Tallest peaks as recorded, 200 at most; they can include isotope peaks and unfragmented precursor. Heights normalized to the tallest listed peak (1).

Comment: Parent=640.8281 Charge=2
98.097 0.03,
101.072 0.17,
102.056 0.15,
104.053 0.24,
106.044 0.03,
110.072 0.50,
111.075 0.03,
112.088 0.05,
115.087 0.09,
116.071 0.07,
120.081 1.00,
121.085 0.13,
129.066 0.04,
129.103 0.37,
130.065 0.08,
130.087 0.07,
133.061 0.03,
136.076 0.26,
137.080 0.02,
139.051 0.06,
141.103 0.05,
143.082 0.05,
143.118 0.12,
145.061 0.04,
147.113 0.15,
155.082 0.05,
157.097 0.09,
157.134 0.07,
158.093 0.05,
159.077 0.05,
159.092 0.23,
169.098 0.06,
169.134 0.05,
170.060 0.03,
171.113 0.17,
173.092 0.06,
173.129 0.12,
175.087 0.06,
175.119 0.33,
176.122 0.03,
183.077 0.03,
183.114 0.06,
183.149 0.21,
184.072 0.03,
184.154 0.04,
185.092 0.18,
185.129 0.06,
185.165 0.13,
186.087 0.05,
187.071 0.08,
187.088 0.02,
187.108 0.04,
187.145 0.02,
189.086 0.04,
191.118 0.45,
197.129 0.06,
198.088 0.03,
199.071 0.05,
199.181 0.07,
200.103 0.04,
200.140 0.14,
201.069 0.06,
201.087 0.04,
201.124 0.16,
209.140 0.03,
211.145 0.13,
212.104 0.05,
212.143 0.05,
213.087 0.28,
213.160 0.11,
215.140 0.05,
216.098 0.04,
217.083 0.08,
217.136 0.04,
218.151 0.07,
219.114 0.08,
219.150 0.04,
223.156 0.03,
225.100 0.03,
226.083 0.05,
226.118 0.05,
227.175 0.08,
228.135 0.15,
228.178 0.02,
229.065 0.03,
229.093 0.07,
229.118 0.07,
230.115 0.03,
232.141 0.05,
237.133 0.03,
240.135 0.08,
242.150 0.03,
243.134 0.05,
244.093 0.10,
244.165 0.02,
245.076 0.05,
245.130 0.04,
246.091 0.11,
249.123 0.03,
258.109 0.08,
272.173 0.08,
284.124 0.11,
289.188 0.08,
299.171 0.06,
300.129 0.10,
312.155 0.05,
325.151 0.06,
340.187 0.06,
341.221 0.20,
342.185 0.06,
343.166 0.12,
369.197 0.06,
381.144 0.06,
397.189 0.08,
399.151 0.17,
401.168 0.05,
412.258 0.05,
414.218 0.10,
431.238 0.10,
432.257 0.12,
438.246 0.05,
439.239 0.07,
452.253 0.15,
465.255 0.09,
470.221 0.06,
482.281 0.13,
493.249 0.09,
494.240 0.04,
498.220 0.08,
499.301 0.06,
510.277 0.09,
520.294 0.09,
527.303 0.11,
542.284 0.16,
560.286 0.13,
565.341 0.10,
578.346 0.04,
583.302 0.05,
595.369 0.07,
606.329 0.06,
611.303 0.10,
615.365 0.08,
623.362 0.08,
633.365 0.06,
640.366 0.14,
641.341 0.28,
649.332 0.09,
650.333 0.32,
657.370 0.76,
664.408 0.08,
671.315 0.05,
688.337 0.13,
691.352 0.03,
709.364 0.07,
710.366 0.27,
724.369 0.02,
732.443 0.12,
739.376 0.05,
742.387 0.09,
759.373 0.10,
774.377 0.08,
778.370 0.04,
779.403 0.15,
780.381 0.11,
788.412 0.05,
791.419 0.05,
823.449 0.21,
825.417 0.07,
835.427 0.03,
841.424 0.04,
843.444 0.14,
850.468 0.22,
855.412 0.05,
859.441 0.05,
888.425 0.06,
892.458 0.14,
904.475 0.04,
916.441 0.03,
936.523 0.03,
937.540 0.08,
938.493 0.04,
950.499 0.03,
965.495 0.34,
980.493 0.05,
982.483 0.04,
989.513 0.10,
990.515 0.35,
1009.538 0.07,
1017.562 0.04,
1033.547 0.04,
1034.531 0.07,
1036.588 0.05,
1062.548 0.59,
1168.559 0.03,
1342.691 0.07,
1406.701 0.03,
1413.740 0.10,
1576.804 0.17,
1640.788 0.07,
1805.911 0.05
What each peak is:
immonium F 120.081
immonium F M+1 121.085
y1-H2O 129.103
y1-NH3 130.087
immonium Y 136.076
immonium Y M+1 137.080
y1 147.113
a2 191.118
y2-H2O 200.140
y2-NH3 201.124
y2 218.151
b2 219.114
internal-PDA 284.124
y3 289.188
internal-PDAD 399.151
internal-DADV 401.168
y4 452.253
internal-PDADV 498.220
y5 565.341
internal-PDADVL 611.303
y6 664.408
y8 850.468
y9 965.495
y10 1062.548
Proposed sequence: AFPDADVLYAAK
Chance of being right: 99%
Alternatives: -
Modifications: none
Elemental formula: C60H89N13O18
Explained intensity: 25%
Backbone bonds with an ion: 9 of 11
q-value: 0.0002
Organism: Streptomyces rimosus

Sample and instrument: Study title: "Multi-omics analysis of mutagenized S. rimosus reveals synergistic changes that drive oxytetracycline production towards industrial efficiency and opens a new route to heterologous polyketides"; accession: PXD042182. This sample is of Streptomyces rimosus subsp. rimosus origin. Sample details: material: cells. Protein cleavage by trypsin. The mass spectrometer was Q Exactive HF. Peaks come from MaxQuant's processed lists, in which most multiply charged fragments are given as 1+.